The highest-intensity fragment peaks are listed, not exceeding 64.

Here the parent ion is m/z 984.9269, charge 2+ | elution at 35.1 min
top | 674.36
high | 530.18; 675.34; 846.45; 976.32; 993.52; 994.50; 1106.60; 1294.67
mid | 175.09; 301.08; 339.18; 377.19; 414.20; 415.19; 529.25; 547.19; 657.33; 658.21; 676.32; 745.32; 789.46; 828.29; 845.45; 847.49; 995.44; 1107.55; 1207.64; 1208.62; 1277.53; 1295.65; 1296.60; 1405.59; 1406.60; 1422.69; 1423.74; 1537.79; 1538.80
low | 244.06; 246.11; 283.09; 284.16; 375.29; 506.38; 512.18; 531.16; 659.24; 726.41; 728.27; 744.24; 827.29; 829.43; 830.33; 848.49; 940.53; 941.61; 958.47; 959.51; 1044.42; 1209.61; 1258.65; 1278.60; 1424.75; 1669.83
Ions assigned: y1 +R = 175.09, y2 +A = 246.11, y3 +M = 377.19, y4 +E = 506.38, y6 +PA = 674.36, y7 +D = 789.46, y8 +G = 846.45, y9 +F = 993.52, y10 +I = 1106.60, y11 +T = 1207.64, y12 +S = 1294.67, y13 +Q = 1422.69, y14 +D = 1537.79, b3 +QGD = 301.08, b5 +MD = 547.19, b3-18 = 283.09, b3-17 = 284.16, b4-18 = 414.20, b4-17 = 415.19, b5-18 = 529.25, b5-17 = 530.18, b6-17 = 658.21, b7-18 = 744.24, b7-17 = 745.32, b8-18 = 845.45, b9-18 = 958.47, b12-18 = 1277.53, b5-17+i = 531.16, b6-17+i = 659.24, y8+i = 847.49, y9+i = 994.50, y10+i = 1107.55, y11+i = 1208.62, y13+i = 1423.74, y14+i = 1538.80
Best match: QGDMDQSTIFGDPAEMAR
Reliability: 99%
Mass error: +2.0 ppm; Backbone bonds with an ion: 14 of 17; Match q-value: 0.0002; Measured neutral mass: 1967.839 Da; Residues whose order the peaks leave open: Q1-D3, P13-A14

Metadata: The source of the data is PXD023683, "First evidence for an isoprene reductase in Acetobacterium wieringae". Conditions of this sample: organism: enrichment culture (Acetobacterium wieringae and Comamonas sp.); material: cells; medium: H2/bicarbonate minimal medium; treatment: no isoprene; time: 10 days. For digestion, trypsin was used. Mass spectrometer: Orbitrap Fusion Lumos. Fragmentation method: HCD. Low-resolution MS/MS; allow 0.5 m/z on fragment masses.